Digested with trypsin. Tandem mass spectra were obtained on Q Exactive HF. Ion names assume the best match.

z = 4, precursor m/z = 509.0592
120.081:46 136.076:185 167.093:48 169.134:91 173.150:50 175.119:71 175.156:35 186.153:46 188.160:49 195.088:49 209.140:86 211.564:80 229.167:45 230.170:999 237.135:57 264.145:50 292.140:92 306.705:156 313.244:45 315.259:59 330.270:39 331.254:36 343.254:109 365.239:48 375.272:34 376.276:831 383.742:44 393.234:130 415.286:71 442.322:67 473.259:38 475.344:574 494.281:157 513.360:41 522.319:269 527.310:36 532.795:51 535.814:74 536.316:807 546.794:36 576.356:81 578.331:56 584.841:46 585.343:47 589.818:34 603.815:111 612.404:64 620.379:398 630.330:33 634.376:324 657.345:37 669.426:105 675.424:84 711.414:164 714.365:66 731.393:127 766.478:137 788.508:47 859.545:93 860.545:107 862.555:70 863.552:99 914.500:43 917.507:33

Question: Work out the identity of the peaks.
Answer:
376.28 y1 +K[+229.1629]
475.34 y2 +V
612.40 y3 +H
306.71 y3^2
669.43 y4 +G
766.48 y5 +P
383.74 y5^2
393.23 b1 +[+229.1629]-Y
494.28 b2 +T
657.35 b3 +Y
714.37 b4 +G
536.32 b5^2 +K[+229.1629]
584.84 b6^2 +P
634.38 b7^2 +V
711.41 b9^2 +PG
527.31 b5-H2O^2
365.24 a1
167.09 internal GH-CO
195.09 internal GH
209.14 internal HV-CO
237.14 internal HV
292.14 internal PGH
415.29 internal GK[+229.1629]
136.08 Y immonium
230.17 intact tag
585.34 b6^2 M+1

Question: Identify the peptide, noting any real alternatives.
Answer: [+229.1629]-YTYGK[+229.1629]PVPGHVK[+229.1629]
Certainty: firm, 99%
Runners-up: none in contention